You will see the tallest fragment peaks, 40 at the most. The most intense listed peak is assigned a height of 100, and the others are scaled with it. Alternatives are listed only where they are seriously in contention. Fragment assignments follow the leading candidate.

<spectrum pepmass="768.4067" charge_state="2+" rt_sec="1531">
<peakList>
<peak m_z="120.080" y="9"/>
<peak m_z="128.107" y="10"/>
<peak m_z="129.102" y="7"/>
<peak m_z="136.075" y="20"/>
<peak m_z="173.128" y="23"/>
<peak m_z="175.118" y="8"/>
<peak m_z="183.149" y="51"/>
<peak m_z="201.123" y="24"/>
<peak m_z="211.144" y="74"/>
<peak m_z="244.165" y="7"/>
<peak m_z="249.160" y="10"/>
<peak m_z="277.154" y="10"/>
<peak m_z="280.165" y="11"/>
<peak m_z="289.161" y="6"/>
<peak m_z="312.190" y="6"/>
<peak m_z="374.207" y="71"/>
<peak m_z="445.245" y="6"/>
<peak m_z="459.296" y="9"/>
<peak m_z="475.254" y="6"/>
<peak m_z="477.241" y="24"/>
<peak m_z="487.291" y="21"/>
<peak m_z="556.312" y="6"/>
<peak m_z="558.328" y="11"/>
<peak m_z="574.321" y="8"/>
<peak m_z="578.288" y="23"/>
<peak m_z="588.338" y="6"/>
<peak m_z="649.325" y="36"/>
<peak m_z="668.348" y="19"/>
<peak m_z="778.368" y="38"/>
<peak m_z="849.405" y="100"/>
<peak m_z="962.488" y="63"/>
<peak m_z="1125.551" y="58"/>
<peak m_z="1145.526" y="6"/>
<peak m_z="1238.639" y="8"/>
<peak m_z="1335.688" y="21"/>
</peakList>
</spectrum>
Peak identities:
175.118	y1
289.161	y3
477.241	y5
578.288	y6
649.325	y7
778.368	y8
849.405	y9
962.488	y10
1125.551	y11
1238.639	y12
1335.688	y13
668.348	y13^2
201.123	b2
574.321	b5
280.165	b3-H2O
556.312	b5-H2O
173.128	a2
183.149	internal PL-CO
211.144	internal PL
249.160	internal LY-CO
277.154	internal LY
312.190	internal TPL
374.207	internal PLY
475.254	internal TPLY
487.291	internal PLYI
558.328	internal PLYIA
136.075	imm(Y)
Assignment: VTPLYIAEATSTGGR
Confidence in the match: near certain, 99%
Alternatives: none in contention
Mods: none; Molecular formula: C67H110N18O23; Monoisotopic mass: 1534.7991 Da; Error: -0.2 ppm; Share of listed intensity explained: 93%; Backbone bonds with an ion: 11 of 14; Neutral mass: 1534.799 Da; Residues whose order the peaks leave open: V1-T2, S11-T12

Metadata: Conditions of this sample: material: biological traces on historical clothing; extract: SDS-PAGE single band, trypsin digest. Digestion enzyme: trypsin. Measured on Orbitrap Astral.